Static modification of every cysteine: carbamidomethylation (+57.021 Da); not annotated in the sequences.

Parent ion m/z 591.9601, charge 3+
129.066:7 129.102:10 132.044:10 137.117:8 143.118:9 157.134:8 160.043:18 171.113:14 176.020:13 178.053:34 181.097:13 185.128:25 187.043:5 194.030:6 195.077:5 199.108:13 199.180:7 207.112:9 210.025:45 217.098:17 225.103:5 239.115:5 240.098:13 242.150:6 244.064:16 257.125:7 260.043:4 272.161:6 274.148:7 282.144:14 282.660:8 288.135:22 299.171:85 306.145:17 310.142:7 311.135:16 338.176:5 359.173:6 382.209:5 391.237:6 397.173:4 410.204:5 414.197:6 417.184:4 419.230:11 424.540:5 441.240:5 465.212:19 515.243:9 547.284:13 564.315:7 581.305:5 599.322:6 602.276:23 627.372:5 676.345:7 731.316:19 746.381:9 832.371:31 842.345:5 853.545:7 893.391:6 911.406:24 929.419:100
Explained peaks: 185.13 y1+ | 299.17 y2+ | 414.20 y3+ | 515.24 y4+ | 602.28 y5+ | 731.32 y6+ | 832.37 y7+ | 929.42 y8+ | 465.21 y8++ | 306.15 b3+ | 419.23 b4+ | 547.28 b5+ | 746.38 b7+ | 282.14 y2-NH3+ | 397.17 y3-NH3+ | 911.41 y8-H2O+ | 217.10 b2-H2O+ | 288.14 b3-H2O+ | 207.11 a2+ | 391.24 a4+ | 143.12 AV-CO internal | 171.11 AV internal | 181.10 PT-H2O internal | 199.11 PT internal | 242.15 LQ internal | 257.13 QQ internal | 272.16 SAL internal
Potential peptides:
1. FSALQQAVPTESTDNR(+10.01): very strong, 99%
Formula: C68[13C]6H118N18[15N]4O28
Matched intensity: 61%
Source protein: Eukaryotic translation initiation factor 4 gamma 1 (EIF4G1, Q04637)
Taxon: Homo sapiens
Residues the ladder does not order: F1-A3, Q6-A7

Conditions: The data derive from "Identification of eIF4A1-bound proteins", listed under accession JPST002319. Sampled organism(s): Homo sapiens. Sample details: strain: HEK293; material: cells; extract: streptavidin pulldown; silac mix: light naive cells vs heavy SBP-tagged eIF4A1-expressing cells. Protease for the digest: trypsin. Tandem mass spectra were obtained on Q Exactive.